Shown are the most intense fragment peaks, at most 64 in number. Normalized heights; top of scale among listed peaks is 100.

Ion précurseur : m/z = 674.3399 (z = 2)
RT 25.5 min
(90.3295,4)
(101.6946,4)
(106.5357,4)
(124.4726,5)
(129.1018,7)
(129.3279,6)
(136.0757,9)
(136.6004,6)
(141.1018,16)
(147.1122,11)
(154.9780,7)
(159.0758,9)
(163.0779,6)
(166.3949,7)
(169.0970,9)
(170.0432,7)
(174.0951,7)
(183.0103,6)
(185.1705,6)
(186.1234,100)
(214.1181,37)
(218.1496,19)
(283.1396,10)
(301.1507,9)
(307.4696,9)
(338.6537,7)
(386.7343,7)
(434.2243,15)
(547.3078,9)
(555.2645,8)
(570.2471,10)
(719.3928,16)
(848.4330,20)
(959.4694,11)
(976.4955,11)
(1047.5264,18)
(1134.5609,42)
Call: NVSAQEATITDAK
Reliability: very strong
Formula: C55H94N16O23
Theoretical neutral mass: 1346.6678 Da
Precursor error: -1.9 ppm
Bonds covered: 9 of 12
Precursor neutral mass: 1346.665 Da
Specificity: one end was not made by the enzyme
Residues the ladder does not order: N1-V2, A7-T8, T10-D11
Fragment matches: 147.1122 y1 +K, 218.1496 y2 +A, 434.2243 y4 +TD, 547.3078 y5 +I, 719.3928 y7 +AT, 848.4330 y8 +E, 976.4955 y9 +Q, 1047.5264 y10 +A, 1134.5609 y11 +S, 214.1181 b2 +NV, 301.1507 b3 +S, 129.1018 y1-H2O, 959.4694 y9-NH3, 283.1396 b3-H2O, 186.1234 a2, 159.0758 int. SA

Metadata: The sample was prepared from Prevotella intermedia ATCC 25611 = DSM 20706. Experimental condition: strain: ATCC 25611; medium: brain-heart infusion and tryptic soy broth with hemin, vitamin K and cysteine; time: 24 h growth. The digest was prepared with trypsin. The experiment used Orbitrap Fusion Lumos as its mass spectrometer.